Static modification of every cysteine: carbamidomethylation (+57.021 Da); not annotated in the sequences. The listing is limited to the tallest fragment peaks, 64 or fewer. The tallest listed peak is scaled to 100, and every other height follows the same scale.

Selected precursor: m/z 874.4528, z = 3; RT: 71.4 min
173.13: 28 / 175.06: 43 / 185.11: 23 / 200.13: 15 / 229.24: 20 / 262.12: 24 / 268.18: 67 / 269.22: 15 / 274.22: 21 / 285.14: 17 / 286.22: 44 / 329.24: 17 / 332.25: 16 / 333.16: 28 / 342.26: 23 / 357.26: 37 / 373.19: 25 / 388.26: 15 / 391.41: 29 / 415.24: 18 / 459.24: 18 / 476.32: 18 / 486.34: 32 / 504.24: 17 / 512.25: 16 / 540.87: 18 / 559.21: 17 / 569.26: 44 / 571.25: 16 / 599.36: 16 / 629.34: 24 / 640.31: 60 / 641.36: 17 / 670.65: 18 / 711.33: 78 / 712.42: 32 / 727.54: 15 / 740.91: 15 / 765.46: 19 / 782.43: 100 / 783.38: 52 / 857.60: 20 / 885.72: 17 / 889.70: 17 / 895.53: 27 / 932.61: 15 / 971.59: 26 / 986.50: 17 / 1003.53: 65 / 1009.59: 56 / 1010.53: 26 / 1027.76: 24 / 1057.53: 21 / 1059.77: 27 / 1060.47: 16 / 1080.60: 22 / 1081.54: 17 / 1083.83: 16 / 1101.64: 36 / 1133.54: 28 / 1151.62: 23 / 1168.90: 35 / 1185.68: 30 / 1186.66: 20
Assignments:
ion	m/z
y1	175.06
y2	274.22
y4	512.25
y5	569.26
y5++	285.14
y6	640.31
y7	711.33
y8	782.43
y9	895.53
y10	1009.59
y11	1080.60
y11++	540.87
y12	1151.62
y18++	889.70
y22++	1059.77
y24++	1168.90
b2	173.13
b3	286.22
b4	357.26
b5	504.24
b12	1185.68
b14++	670.65
y8-NH3	765.46
b3-H2O	268.18
b5-H2O	486.34
b6-H2O	599.36
a4	329.24
a5	476.32
y23++ or y12-H2O	1133.54
y6 iso1	641.36
y7 iso1	712.42
y8 iso1	783.38
y10 iso1	1010.53
y11 iso1	1081.54
b12 iso1	1186.66
Best match: ATIAFLGLGHM[Oxidation]GGPMAANLAAAGHTVR
Chance of being right: 80%
Next best: ATIAFLGLGHMGGPM[Oxidation]AANLAAAGHTVR (prob. 20%)
Taxon: Mycolicibacterium smegmatis

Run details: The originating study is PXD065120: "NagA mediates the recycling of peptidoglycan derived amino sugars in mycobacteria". The sample was taken from Mycolicibacterium smegmatis. The sample: material: whole cells; medium: Middlebrook 7H9; time: mid-exponential phase (OD600 0.8); genotype: nagA deletion mutant. enzyme=trypsin. Measured on Orbitrap Fusion. Fragment masses are of low resolution, good to about 0.5 m/z.